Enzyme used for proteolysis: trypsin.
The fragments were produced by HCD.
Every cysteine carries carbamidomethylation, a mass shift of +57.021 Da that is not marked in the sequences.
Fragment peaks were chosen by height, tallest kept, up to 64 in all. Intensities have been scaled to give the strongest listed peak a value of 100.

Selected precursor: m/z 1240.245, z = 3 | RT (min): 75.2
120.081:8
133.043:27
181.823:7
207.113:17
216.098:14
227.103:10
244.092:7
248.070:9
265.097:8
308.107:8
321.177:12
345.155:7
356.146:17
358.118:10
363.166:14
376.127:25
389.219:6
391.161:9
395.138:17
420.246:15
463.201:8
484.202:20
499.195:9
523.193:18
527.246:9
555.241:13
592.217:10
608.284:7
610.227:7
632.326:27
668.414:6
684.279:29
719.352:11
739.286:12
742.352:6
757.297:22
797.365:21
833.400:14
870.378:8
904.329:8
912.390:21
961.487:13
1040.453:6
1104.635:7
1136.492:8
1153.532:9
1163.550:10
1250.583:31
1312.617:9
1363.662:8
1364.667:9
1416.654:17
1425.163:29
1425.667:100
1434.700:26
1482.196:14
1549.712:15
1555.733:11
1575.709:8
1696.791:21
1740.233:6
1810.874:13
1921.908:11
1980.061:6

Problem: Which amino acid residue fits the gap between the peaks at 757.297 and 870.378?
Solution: The spacing of 113.081 matches leucine or isoleucine (L/I), whose residue mass is 113.084.

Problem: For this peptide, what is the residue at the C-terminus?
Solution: That is lysine (K).

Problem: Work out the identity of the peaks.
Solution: 120.081 (imm. F) | 133.043 (imm. C(cam)) | 207.113 (a2) | 321.177 (y3) | 345.155 (internal SQF-H2O) | 356.146 (internal PEE) | 358.118 (internal CSQ-H2O) | 363.166 (internal SQF) | 376.127 (internal CSQ) | 389.219 (internal QFL) | 395.138 (b3) | 420.246 (y4) | 484.202 (internal PEEQ) | 523.193 (internal FCSQ) | 555.241 (internal PEEQA) | 592.217 (b5-H2O) | 610.227 (b5) | 632.326 (y6) | 684.279 (internal PEEQAE) | 719.352 (y7) | 739.286 (b6-H2O) | 757.297 (b6) | 833.400 (y8) | 870.378 (b7) | 961.487 (y9) | 1163.550 (y11) | 1250.583 (y12) | 1363.662 (y13) | 1364.667 (y13 iso1) | 1416.654 (y26-NH3++) | 1425.163 (y26++) | 1434.700 (y14) | 1549.712 (y15) | 1696.791 (y16)

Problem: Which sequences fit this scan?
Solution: SFCSQFLPEEQAEIDQLFDALSSDKNSPN[Deamidated]VSSK
Est. probability: 98%
Alternative assignments: -

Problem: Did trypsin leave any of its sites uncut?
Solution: Yes; the enzyme missed 1, after K25.